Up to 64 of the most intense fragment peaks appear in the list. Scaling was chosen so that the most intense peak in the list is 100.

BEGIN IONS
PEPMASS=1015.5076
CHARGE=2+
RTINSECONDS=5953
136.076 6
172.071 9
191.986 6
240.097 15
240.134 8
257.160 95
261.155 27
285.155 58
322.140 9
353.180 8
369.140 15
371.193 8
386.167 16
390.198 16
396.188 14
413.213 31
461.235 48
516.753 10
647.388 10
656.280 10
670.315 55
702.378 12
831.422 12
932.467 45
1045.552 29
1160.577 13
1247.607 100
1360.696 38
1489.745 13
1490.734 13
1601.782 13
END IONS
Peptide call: [Carbamidomethyl]-NLQQEISDLTEQIAEGGK, moderate, 80%
Ions assigned:
- 172.071: b1
- 257.160: a2
- 261.155: y3
- 285.155: b2
- 353.180: int QEI-H2O
- 371.193: int QEI
- 386.167: int QQE
- 390.198: y4
- 396.188: b3-NH3
- 413.213: b3
- 461.235: y5
- 670.315: b5
- 702.378: y7
- 831.422: y8
- 932.467: y9
- 1045.552: y10
- 1160.577: y11
- 1247.607: y12
- 1360.696: y13
- 1489.745: y14

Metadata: Organism: Mus musculus. Experimental condition: material: soleus muscle fiber sarcoplasm, laser-microdissected; extract: tryptic digest. Digested with trypsin. Acquisition instrument: Q Exactive.